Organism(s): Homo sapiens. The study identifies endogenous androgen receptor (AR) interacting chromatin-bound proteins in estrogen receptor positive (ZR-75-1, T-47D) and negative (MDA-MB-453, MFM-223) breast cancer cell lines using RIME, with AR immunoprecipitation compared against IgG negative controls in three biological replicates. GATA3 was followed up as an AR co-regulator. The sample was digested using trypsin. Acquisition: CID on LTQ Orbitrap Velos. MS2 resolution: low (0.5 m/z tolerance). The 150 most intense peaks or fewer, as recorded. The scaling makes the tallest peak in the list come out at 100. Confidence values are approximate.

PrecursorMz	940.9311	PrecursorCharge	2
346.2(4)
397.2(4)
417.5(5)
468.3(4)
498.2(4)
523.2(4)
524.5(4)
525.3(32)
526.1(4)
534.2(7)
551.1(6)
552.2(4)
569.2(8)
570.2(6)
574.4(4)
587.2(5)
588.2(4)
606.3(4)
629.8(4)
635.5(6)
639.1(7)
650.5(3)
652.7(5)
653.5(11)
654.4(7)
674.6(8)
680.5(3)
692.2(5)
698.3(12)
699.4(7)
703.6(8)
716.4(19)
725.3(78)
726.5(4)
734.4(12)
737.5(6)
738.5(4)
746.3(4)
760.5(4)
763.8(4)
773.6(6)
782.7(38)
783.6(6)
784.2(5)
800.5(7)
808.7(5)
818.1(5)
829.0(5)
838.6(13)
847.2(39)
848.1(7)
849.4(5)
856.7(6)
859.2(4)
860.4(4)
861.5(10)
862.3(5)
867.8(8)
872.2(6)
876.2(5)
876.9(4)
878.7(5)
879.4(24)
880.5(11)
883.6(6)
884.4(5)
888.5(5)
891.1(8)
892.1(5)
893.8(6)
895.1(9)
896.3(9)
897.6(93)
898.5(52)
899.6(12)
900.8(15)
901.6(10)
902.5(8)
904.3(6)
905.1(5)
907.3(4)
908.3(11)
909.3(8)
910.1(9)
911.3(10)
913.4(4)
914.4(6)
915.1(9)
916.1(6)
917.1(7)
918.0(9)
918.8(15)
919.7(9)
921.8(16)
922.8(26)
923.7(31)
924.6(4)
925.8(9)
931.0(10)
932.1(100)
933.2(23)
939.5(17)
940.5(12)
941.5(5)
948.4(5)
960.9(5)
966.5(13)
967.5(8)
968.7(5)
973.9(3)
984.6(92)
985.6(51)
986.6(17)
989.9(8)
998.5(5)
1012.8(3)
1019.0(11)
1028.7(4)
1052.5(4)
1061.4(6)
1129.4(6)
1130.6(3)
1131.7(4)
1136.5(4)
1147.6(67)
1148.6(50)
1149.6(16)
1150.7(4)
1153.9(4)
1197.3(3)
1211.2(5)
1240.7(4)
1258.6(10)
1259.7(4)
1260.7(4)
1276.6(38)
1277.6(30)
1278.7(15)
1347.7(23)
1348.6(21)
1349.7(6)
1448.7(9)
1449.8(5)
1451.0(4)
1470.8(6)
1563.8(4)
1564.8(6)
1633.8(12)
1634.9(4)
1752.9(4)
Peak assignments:
m/z 468.3: y4
m/z 525.3: y5
m/z 653.5: y6
m/z 800.5: y7
m/z 897.6: y8
m/z 984.6: y9
m/z 1147.6: y10
m/z 1276.6: y11
m/z 1347.7: y12
m/z 674.6: y12^2
m/z 1448.7: y13
m/z 725.3: y13^2
m/z 1563.8: y14
m/z 782.7: y14^2
m/z 847.2: y15^2
m/z 534.2: b5
m/z 734.4: b7
m/z 1470.8: b14
m/z 1633.8: b15
m/z 635.5: y6-18
m/z 1258.6: y11-18
m/z 587.2: b6-18
m/z 879.4: b8-18 or y8-18
m/z 966.5: y9-18 or b9-18
m/z 932.1: parent-18^2
m/z 526.1: y5+i
m/z 898.5: y8+i
m/z 985.6: y9+i
m/z 1148.6: y10+i
m/z 1277.6: y11+i
m/z 1348.6: y12+i
m/z 1449.8: y13+i
m/z 1634.9: b15+i
ID: STEDTAEYSPFKGGYTK
Match confidence: 99%
Runners-up: none in contention
Elemental formula: C83H121N19O31 | Calculated mass: 1879.8476 Da | Precursor error: +0.0 ppm | Matched intensity: 53% | Bonds covered: 14 of 16 | Organism: Homo sapiens